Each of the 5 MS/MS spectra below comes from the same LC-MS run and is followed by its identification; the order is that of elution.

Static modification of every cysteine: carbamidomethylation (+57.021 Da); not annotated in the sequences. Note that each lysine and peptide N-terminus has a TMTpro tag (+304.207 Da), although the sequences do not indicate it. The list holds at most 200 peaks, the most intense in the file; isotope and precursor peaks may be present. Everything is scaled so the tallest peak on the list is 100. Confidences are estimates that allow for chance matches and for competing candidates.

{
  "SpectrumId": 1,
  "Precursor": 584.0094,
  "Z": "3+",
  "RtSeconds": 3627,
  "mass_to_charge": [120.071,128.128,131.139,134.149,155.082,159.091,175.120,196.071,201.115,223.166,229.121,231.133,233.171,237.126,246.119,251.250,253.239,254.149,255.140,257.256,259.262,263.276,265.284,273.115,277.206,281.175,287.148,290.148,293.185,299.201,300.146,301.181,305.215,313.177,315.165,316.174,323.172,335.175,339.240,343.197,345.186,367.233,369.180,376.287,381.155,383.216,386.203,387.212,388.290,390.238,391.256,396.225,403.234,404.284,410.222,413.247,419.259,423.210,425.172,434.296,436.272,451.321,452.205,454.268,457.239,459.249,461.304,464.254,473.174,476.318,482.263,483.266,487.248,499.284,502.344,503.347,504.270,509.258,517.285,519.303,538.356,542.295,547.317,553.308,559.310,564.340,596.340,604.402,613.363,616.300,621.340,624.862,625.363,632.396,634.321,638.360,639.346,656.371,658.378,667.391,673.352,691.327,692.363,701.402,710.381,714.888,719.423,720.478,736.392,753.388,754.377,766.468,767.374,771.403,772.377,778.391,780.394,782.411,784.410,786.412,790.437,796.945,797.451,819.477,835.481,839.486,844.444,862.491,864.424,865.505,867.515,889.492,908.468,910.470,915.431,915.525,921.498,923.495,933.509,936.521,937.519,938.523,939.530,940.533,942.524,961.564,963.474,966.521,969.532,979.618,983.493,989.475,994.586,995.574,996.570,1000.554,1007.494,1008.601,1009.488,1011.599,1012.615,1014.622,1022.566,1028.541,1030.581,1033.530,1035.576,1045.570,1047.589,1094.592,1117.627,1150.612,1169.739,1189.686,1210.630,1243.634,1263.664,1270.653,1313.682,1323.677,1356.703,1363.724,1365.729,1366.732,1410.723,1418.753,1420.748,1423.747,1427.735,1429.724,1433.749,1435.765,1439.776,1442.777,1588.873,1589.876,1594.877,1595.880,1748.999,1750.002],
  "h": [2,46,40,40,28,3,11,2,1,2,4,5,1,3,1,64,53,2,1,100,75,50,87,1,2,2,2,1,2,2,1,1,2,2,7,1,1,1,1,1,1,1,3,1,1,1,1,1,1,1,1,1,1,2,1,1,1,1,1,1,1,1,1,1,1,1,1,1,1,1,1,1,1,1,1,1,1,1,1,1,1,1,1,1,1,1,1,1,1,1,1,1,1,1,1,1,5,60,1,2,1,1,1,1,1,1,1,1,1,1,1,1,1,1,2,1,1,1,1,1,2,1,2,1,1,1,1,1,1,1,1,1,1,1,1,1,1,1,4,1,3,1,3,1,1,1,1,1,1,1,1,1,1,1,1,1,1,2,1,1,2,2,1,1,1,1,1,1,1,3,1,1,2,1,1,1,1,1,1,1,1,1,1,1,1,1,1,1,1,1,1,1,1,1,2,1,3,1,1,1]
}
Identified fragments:
175.120 → y1+
290.148 → y2+
403.234 → y3+
559.310 → y5+
656.371 → y6+
771.403 → y7+
386.203 → y7++
419.259 → b1+
547.317 → b2+
979.618 → b3+
624.862 → b6++
273.115 → y2-NH3+
542.295 → y5-NH3+
638.360 → y6-H2O+
639.346 → y6-NH3+
753.388 → y7-H2O+
754.377 → y7-NH3+
391.256 → a1+
1750.002 → p+
305.215 → cleaved tag
128.128 → tag reporter
131.139 → tag reporter
134.149 → tag reporter
Matches:
#1 NQKDPGVLDR 90%

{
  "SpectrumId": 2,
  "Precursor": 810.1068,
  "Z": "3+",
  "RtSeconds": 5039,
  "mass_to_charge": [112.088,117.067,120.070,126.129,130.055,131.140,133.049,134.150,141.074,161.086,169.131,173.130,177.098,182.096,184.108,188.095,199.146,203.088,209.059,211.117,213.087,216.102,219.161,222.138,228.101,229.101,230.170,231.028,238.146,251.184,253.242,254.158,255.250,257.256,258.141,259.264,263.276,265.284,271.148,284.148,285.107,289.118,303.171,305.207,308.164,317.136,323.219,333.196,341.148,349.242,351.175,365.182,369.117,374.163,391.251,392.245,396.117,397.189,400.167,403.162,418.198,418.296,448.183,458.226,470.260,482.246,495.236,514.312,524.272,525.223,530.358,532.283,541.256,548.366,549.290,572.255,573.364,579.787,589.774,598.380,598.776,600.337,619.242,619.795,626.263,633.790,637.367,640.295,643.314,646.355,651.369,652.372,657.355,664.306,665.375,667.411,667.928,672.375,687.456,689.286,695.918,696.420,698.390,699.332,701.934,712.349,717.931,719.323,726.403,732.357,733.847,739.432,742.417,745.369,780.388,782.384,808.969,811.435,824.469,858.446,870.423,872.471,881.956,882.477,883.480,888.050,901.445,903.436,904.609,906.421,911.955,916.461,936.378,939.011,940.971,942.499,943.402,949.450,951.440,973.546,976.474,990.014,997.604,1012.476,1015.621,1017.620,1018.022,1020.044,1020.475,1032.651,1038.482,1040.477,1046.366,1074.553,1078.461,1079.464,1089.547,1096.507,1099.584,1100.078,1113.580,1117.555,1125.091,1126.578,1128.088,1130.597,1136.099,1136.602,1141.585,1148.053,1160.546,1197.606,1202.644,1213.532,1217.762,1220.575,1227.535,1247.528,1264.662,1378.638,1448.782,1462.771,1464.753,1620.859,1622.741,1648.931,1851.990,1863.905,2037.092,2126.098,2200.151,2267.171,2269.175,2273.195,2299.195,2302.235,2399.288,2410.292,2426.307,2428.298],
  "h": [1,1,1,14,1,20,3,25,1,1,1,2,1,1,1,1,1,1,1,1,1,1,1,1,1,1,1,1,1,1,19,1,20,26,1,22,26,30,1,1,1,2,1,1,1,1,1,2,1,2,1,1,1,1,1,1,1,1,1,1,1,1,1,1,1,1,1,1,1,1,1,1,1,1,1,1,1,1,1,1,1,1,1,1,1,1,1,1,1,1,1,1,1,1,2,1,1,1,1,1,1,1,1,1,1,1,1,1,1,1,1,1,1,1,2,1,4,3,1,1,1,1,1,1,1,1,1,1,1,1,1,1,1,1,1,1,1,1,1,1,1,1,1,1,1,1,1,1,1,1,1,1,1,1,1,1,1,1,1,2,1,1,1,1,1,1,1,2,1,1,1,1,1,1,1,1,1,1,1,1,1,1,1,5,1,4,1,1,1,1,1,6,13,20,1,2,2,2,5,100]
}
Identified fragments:
548.366 → y2+
1032.651 → y6+
573.364 → y7++
667.411 → y9++
695.918 → y10++
739.432 → y11++
1648.931 → y13+
882.477 → y14++
939.011 → y15++
2037.092 → y16+
392.245 → b1+
780.388 → b4+
951.440 → b6+
1038.482 → b7+
940.971 → b15++
530.358 → y2-H2O+
687.456 → y3-NH3+
1015.621 → y6-NH3+
1020.475 → b7-H2O+
1078.461 → b8-NH3+
1378.638 → b11-H2O+
1863.905 → b15-NH3+
524.272 → a2+
637.367 → a3+
2428.298 → p+
112.088 → imm. R-NH3
126.129 → tag reporter
131.140 → tag reporter
134.150 → tag reporter
1079.464 → b8-NH3+ 13C
Matches:
#1 SCIDGNSGTSIQSLRPK 90%

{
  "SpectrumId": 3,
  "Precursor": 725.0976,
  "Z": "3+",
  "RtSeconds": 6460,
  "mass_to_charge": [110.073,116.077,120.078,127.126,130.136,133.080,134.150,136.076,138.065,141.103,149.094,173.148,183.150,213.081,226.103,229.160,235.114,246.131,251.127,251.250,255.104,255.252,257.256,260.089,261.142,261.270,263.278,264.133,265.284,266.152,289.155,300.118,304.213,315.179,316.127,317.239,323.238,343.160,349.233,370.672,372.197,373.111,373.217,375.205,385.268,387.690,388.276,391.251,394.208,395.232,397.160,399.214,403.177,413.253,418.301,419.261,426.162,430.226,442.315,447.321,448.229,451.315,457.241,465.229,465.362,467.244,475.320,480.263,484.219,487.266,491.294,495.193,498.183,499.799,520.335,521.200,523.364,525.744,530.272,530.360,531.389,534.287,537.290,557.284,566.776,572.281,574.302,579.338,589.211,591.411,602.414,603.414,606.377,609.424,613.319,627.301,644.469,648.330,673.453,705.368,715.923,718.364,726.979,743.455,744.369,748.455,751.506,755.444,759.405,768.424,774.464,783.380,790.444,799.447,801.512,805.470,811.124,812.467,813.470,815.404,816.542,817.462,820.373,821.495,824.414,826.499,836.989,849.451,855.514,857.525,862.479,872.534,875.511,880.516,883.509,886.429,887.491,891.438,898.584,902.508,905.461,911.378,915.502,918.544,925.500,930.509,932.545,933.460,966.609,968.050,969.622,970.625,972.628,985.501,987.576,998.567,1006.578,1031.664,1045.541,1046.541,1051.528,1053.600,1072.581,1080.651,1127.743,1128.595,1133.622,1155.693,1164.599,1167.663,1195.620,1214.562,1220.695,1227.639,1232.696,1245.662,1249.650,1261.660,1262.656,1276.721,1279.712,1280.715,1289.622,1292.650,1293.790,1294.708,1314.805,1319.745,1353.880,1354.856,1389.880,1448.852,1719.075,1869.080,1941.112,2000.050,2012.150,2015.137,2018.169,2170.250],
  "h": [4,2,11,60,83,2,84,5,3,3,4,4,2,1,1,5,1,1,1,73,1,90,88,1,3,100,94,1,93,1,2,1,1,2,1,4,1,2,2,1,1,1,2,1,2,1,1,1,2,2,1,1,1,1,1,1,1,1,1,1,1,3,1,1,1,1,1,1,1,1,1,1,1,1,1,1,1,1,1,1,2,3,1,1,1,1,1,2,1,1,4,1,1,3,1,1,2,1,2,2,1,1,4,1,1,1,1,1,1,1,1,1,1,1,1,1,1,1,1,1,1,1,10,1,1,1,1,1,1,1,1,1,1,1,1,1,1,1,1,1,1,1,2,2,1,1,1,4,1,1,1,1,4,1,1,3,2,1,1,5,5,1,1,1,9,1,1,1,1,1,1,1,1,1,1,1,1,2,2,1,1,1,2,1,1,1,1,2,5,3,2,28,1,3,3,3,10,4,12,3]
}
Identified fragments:
451.315 → y1+
442.315 → y2++
1127.743 → y4+
419.261 → b1+
534.287 → b2+
648.330 → b3+
820.373 → b5+
933.460 → b6+
1046.541 → b7+
905.461 → a6+
120.078 → imm. F
127.126 → tag reporter
130.136 → tag reporter
134.150 → tag reporter
Matches:
#1 NDNGDLLPFKK 90%

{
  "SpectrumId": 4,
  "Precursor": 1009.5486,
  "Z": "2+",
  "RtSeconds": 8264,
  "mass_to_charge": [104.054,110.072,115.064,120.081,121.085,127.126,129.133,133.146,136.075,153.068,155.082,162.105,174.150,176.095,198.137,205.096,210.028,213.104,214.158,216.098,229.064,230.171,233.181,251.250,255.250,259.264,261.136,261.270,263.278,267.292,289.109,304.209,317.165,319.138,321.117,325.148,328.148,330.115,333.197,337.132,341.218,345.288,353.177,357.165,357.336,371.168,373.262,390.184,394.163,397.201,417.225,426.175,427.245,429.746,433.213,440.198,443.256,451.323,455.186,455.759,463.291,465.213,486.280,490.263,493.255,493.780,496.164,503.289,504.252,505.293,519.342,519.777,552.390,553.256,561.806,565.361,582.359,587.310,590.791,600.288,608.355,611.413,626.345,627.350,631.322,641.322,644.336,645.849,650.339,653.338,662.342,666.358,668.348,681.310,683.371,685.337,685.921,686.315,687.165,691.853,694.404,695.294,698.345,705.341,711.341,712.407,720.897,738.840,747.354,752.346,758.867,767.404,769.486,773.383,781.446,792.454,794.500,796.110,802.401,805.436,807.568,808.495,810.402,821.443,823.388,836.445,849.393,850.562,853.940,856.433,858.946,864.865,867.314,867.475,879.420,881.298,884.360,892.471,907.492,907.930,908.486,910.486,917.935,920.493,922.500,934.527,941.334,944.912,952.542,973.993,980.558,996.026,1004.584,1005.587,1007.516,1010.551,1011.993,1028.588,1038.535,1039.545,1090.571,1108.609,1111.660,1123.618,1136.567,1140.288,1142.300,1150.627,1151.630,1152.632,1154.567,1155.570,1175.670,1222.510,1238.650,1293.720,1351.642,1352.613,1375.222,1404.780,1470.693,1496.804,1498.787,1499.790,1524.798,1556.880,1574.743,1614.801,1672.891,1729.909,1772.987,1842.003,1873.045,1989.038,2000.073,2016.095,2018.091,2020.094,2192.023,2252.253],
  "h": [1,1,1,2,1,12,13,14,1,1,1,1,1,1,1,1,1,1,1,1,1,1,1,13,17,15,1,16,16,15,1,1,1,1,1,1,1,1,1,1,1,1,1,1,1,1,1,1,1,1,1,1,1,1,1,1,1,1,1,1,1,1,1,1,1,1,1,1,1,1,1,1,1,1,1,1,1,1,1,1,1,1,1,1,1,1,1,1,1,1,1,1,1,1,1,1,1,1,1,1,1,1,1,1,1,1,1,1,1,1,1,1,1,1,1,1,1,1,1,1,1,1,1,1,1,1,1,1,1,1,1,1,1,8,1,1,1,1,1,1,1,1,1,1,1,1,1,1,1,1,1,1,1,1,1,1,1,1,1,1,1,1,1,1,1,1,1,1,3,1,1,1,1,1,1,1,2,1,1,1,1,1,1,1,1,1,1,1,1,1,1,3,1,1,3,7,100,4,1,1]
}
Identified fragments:
451.323 → y1+
582.359 → y2+
867.475 → y5+
980.558 → y6+
1108.609 → y7+
505.293 → b2+
668.348 → b3+
781.446 → b4+
910.486 → b5+
1038.535 → b6+
1151.630 → b7+
1496.804 → y10-NH3+
650.339 → b3-H2O+
892.471 → b5-H2O+
1010.551 → a6+
2018.091 → p+
104.054 → imm. M
136.075 → imm. Y
127.126 → tag reporter
129.133 → tag reporter
133.146 → tag reporter
1039.545 → b6+ 13C
1152.632 → b7+ 13C
Matches:
#1 AEYLEQLPGMMK 90%

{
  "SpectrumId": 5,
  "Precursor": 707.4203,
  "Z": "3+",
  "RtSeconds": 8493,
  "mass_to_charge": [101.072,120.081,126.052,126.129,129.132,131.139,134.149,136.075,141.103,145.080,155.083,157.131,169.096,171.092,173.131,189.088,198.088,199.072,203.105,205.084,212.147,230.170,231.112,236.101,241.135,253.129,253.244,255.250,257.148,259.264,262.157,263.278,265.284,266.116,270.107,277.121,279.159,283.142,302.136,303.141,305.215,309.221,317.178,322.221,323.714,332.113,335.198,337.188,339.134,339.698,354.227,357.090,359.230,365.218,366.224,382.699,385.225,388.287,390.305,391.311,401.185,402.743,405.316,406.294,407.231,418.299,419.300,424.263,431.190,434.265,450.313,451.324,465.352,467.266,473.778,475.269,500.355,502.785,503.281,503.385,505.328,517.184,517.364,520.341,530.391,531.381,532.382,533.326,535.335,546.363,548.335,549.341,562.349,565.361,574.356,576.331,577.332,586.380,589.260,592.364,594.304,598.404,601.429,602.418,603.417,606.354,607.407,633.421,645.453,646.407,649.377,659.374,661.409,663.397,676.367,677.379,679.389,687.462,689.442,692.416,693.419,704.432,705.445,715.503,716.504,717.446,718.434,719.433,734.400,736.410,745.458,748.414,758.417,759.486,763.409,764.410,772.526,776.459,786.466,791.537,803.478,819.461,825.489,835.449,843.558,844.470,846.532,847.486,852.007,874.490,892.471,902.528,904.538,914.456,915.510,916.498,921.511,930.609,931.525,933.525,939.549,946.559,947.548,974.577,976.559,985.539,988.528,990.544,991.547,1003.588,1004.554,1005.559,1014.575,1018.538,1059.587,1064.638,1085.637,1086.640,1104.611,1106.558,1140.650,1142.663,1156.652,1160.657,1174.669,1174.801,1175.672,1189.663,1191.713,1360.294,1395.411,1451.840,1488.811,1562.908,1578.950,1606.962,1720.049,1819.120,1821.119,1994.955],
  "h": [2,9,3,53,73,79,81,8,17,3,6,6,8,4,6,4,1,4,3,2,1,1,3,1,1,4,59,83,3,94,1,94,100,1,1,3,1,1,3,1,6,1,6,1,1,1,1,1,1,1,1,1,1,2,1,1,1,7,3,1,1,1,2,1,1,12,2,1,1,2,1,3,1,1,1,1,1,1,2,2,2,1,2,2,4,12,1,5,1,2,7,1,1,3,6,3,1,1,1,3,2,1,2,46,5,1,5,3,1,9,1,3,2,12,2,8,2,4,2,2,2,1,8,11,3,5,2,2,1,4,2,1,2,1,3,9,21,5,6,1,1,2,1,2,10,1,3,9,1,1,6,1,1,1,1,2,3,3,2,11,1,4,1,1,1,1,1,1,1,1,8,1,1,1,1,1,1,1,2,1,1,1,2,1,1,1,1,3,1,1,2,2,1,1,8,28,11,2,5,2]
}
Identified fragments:
451.324 → y1+
663.397 → y3+
434.265 → b1+
533.326 → b2+
646.407 → b3+
717.446 → b4+
933.525 → b6+
1004.554 → b7+
548.335 → y2-H2O+
786.466 → b5-H2O+
915.510 → b6-H2O+
505.328 → a2+
976.559 → a7+
305.215 → cleaved tag
126.129 → tag reporter
129.132 → tag reporter
131.139 → tag reporter
134.149 → tag reporter
549.341 → y2-H2O+ 13C
1005.559 → b7+ 13C
Matches:
#1 EVLASEAILNIPDK 90%

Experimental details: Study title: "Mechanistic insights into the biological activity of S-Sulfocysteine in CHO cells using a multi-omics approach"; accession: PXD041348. The sample is from Cricetulus griseus. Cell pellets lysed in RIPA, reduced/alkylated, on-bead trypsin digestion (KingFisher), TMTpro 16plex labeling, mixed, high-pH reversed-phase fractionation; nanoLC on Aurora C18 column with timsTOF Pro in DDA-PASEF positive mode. Sample conditions: run type: fraction series; strain: CHO-K1 GS; material: cells; extract: tryptic peptides, high pH reversed-phase fraction; fraction: fraction 3. The sample was digested using trypsin. Which instrument? timsTOF Pro.